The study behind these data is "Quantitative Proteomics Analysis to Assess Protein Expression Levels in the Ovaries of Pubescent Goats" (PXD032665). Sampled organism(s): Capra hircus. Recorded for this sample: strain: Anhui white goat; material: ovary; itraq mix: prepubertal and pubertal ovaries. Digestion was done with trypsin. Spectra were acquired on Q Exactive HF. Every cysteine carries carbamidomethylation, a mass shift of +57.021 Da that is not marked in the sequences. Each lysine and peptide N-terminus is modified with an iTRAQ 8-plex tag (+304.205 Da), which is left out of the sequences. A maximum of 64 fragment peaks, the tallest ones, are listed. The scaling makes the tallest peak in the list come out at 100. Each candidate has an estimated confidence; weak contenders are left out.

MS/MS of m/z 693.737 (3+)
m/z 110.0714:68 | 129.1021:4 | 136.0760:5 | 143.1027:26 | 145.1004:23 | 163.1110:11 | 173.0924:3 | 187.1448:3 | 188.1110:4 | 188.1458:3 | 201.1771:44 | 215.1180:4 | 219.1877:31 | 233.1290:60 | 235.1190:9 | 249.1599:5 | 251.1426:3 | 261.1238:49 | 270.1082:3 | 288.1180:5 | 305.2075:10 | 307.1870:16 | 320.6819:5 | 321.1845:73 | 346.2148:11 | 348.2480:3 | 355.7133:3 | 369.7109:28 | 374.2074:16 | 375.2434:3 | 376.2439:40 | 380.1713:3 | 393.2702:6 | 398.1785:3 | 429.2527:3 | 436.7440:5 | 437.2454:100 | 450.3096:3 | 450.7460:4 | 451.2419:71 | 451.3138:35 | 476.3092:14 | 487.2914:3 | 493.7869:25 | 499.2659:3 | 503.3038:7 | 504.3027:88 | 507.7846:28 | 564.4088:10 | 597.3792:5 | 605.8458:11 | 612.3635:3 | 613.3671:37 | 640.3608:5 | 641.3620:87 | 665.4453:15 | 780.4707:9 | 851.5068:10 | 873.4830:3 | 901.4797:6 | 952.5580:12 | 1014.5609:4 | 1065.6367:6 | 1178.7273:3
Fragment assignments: no assignments
Match: unidentified
Measured neutral mass: 2078.189 Da